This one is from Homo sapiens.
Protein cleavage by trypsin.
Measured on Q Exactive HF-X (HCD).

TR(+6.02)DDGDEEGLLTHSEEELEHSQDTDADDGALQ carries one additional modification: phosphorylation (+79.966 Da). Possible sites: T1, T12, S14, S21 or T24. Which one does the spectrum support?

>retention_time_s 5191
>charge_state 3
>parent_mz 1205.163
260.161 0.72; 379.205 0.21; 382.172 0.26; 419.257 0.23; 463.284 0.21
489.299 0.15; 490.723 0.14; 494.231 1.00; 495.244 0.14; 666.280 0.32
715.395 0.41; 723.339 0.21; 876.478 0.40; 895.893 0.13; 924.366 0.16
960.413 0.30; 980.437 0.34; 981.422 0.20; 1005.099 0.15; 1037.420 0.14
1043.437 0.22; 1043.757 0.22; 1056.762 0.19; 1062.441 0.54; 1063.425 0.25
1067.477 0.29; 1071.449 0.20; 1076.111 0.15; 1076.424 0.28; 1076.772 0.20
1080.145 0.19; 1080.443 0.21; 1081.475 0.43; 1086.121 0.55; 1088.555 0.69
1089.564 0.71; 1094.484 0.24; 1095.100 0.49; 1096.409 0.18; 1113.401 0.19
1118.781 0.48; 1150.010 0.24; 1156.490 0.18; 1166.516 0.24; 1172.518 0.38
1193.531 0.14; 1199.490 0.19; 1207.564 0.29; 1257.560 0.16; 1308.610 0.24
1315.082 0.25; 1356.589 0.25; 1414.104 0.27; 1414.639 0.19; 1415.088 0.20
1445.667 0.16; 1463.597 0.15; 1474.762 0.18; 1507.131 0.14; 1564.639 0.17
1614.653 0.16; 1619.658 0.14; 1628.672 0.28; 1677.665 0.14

The signal assigned to b21(2+) at 1193.531, b22(2+) at 1257.560 and b23(2+) at 1315.082 is compatible with T24 and not with S21. With the modification on T24 there is a fit to b17(2+) at 960.413, b19(2+) at 1081.475 and b23(2+) at 1315.082; with it on S14 there is not. Fits T24, not T12: b17(2+) at 960.413, b19(2+) at 1081.475 and b23(2+) at 1315.082. Modification site T24, peptide TR(+6.02)DDGDEEGLLTHSEEELEHSQDT(+79.97)DADDGALQ.

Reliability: 95%
Fragment assignments:
260.161	y2
379.205	b3
494.231	b4
666.280	b6
924.366	b8
1094.484	b10
1207.564	b11
1308.610	b12
1445.667	b13
723.339	b13(2+)
895.893	b16(2+)
960.413	b17(2+)
1081.475	b19(2+)
1150.010	b20(2+)
1193.531	b21(2+)
1257.560	b22(2+)
1315.082	b23(2+)
1677.665	b30(2+)
1356.589	b24-H3PO4(2+)
1414.104	b25-H3PO4(2+)
1507.131	b27-H3PO4(2+)
1564.639	b28-H3PO4(2+)
1628.672	b30-H3PO4(2+)
1172.518	precursor-H3PO4(3+)
1199.490	precursor-NH3(3+)